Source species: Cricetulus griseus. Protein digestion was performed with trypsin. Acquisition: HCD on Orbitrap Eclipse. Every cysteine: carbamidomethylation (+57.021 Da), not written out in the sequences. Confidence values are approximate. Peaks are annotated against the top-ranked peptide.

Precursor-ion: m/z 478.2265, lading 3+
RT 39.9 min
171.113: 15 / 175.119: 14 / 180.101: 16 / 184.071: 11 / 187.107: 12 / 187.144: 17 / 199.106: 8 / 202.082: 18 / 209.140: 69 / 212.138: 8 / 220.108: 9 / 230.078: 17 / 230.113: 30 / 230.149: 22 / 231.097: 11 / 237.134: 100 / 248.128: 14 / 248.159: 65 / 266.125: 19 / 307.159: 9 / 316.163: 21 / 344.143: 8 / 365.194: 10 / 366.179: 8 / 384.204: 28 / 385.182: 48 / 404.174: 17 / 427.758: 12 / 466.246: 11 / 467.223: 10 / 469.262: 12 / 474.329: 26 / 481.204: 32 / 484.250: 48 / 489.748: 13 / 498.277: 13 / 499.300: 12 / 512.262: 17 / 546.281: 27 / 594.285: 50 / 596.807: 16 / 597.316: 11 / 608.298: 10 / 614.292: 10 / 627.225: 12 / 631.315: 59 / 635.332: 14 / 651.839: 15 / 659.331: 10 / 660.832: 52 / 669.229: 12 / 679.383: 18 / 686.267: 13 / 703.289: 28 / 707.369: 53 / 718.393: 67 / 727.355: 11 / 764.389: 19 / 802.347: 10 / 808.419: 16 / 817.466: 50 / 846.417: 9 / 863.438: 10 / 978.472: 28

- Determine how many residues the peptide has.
  Number of residues: 12.

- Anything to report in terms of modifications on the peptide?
  None.

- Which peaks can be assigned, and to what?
  248.13 = y2 +QT, 385.18 = y3 +H, 484.25 = y4 +V, 631.32 = y5 +F, 316.16 = y5(2+), 230.08 = b2 +ND, 230.11 = b4(2+) +TK, 703.29 = b6 +ED, 802.35 = b7 +V, 231.10 = y2-NH3, 466.25 = y4-H2O, 467.22 = y4-NH3, 614.29 = y5-NH3, 307.16 = y5-H2O(2+), 686.27 = b6-NH3, 202.08 = a2, 344.14 = int EDV, 365.19 = int VHQ, 384.20 = int FVH, 512.26 = int FVHQ

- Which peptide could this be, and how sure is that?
  NDTKEDVFVHQT (secure, 99%)